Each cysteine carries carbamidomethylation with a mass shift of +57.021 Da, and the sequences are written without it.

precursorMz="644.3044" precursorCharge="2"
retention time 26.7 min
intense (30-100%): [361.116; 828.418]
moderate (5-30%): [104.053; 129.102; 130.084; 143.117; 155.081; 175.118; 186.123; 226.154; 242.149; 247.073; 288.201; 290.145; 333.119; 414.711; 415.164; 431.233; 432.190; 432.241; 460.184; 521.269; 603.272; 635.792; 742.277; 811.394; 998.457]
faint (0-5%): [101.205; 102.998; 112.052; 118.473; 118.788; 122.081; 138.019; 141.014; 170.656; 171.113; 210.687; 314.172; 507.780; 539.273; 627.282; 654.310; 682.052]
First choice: MDNVPKPTDDR (99%)
Modifications: none
Molecular formula: C52H86N16O20S
Calculated mass: 1286.5925 Da
Mass error: +1.4 ppm
Bonds covered: 6 of 10
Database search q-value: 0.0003
Assigned peaks:
828.418 y7+
361.116 b3+
290.145 y2+
175.118 y1+
603.272 y5+
226.154 internal-PK
432.190 a4+
414.711 y7++
247.073 b2+
521.269 y9++
460.184 b4+
104.053 immonium M
635.792 precursor-NH3++
333.119 a3+
998.457 b9+
811.394 y7-NH3+
654.310 internal-PKPTDD

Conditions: Biological source: Marchantia polymorpha. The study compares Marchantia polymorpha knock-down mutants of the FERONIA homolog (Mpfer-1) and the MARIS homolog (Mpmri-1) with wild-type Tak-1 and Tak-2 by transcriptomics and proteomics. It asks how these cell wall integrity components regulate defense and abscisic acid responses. Sample conditions: run type: fraction series; material: thallus with rhizoids; pooled conditions: Tak-1, Tak-2, Mpfer-1, Mpmri-1; extract: strong cation exchange fractionation; fraction: SCX fraction 6. Cleavage enzyme: trypsin. Measured on Q Exactive Plus (HCD).